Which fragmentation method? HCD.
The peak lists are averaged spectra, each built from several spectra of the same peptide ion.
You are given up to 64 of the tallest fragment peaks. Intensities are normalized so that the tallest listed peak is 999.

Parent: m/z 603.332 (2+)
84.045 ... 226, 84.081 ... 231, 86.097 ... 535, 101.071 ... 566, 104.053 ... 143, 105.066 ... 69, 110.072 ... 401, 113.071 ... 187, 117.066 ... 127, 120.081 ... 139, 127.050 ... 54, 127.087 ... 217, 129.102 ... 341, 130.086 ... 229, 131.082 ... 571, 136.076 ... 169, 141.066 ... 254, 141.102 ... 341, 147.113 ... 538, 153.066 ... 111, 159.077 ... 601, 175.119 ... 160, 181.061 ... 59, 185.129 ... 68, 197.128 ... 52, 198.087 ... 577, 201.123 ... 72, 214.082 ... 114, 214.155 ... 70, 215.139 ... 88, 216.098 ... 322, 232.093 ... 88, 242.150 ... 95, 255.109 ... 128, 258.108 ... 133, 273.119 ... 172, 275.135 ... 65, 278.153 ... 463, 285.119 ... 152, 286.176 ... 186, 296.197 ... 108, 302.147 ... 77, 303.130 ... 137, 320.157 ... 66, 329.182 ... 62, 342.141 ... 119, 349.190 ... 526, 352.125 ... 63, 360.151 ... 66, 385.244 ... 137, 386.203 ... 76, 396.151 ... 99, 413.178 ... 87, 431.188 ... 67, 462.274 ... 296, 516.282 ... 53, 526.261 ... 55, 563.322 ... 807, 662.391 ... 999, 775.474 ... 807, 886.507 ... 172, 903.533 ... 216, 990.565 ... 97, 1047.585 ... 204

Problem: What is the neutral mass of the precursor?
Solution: 1204.649 Da, the result of (m/z minus 1.00728) times 2.

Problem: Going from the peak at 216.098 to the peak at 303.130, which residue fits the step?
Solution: The gap is 87.032, which matches serine (S), residue mass 87.032.

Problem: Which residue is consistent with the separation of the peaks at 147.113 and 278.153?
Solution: Subtraction gives 131.040, which matches the residue mass of methionine (M) (131.040).

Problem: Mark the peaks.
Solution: y1+ 147.113 | y2+ 278.153 | y3+ 349.190 | y4+ 462.274 | y5+ 563.322 | y6+ 662.391 | y7+ 775.474 | y8+ 903.533 | y9+ 990.565 | y10+ 1047.585 | b2+ 159.077 | b3+ 216.098 | b4+ 303.130 | b5+ 431.188 | y1-H2O+ 129.102 | y1-NH3+ 130.086 | y8-NH3+ 886.507 | b2-H2O+ 141.066 | b3-H2O+ 198.087 | b4-H2O+ 285.119 | b5-H2O+ 413.178 | b6-H2O+ 526.261 | a2+ 131.082 | a4+ 275.135 | int LA 185.129 | int TL-H2O 197.128 | int VT 201.123 | int SGS-H2O 214.082 | int QL-CO 214.155 | int TL 215.139 | int SGS 232.093 | int QL 242.150 | int GSQ-H2O 255.109 | int GSQ 273.119 | int TLA 286.176 | int SQL 329.182 | int SGSQ 360.151 | int VTLA 385.244 | int GSQL 386.203 | immonium Q-NH3 84.045 | immonium K-NH3 84.081 | immonium L/I 86.097 | immonium Q 101.071 | immonium M 104.053

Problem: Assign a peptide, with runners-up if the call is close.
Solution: ASGSQLVTLAMK (prob. 0.99)

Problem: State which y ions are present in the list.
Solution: y1, y2, y3, y4, y5, y6, y7, y8, y9 and y10.

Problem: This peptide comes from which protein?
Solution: Thiazole synthase (thiG, P30139), residues 32 to 43.